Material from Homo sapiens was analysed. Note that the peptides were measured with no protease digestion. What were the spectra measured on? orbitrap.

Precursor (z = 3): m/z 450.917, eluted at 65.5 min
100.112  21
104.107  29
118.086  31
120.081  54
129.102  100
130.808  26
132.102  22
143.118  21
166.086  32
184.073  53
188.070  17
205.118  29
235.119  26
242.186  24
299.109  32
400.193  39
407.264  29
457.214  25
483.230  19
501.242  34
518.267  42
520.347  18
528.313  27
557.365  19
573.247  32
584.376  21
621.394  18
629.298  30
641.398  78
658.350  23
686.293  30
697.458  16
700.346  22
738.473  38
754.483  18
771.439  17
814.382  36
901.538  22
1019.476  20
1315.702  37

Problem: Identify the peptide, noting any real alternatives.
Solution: RENTQTTIKLF, 99%

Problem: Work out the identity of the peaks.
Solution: [(166.086, "y1"), (407.264, "y3"), (520.347, "y4"), (621.394, "y5"), (400.193, "b3"), (501.242, "b4"), (629.298, "b5"), (483.230, "b4-18"), (120.081, "imm. F")]

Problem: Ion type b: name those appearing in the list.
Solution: b3, b4 and b5.